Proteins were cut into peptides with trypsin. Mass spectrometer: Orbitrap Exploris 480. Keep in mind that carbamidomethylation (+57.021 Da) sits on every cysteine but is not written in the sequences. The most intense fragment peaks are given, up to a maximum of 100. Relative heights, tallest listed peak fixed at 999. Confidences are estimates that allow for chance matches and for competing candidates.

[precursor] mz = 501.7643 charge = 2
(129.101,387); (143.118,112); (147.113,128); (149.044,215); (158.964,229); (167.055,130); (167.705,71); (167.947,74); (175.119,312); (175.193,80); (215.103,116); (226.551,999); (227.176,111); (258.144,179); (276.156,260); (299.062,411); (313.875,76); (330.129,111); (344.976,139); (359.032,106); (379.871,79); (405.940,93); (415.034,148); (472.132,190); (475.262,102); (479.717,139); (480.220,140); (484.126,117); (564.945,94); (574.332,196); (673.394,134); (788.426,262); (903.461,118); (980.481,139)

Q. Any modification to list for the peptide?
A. No, nothing to report.

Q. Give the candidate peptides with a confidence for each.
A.
1. VDDVVQATR, probability 0.99

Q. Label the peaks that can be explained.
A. 175.119 is y_1, 215.103 is b_2, 330.129 is b_3, 475.262 is y_4, 574.332 is y_5, 673.394 is y_6, 788.426 is y_7, 903.461 is y_8

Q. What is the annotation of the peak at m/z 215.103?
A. The ion b_2 accounts for m/z 215.103: the first 2 residues (VD), charge 1+.

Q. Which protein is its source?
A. T-complex protein 1 subunit gamma (DAEQUDRAFT_722064, A0A165THD1, Daedalea quercina), residues 520 to 528; number of other genes with the same peptide: 1.